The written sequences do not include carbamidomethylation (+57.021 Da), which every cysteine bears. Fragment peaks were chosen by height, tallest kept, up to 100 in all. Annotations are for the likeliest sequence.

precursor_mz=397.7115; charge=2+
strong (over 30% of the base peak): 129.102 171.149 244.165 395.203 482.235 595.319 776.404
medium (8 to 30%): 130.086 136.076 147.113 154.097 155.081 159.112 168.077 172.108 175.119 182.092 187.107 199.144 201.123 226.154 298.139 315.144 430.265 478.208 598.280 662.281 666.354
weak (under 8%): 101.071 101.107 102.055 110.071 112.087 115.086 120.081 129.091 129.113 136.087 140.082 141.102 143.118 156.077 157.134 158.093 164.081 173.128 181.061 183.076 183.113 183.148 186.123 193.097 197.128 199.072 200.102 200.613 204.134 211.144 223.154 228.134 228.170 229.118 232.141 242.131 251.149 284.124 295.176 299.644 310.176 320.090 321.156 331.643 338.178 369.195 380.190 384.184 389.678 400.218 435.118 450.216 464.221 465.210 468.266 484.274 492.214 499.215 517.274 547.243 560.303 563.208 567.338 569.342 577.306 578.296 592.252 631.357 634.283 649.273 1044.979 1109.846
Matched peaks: 175.119 y(1) | 338.178 y(2) | 395.203 y(3) | 482.235 y(4) | 595.319 y(5) | 666.354 y(6) | 200.102 b(2) | 400.218 b(4) | 158.093 y(1)-NH3 | 321.156 y(2)-NH3 | 464.221 y(4)-H2O | 465.210 y(4)-NH3 | 577.306 y(5)-H2O | 578.296 y(5)-NH3 | 182.092 b(2)-H2O | 183.076 b(2)-NH3 | 295.176 b(3)-H2O | 101.071 a(1) | 172.108 a(2) | 112.087 immonium R-NH3 | 129.113 immonium R | 136.076 immonium Y
Best candidate: QALSGYR [99%]
Modified residues: none
Formula: C34H55N11O11
Theoretical neutral mass: 793.4083 Da
Precursor mass error: +0.2 ppm
Matched intensity: 31%
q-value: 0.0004
Residues whose order the peaks leave open: none

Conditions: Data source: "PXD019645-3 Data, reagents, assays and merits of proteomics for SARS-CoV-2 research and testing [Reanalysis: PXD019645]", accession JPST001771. Experimental condition: material: cells. Digestion was done with trypsin. These spectra were measured on Orbitrap Fusion Lumos.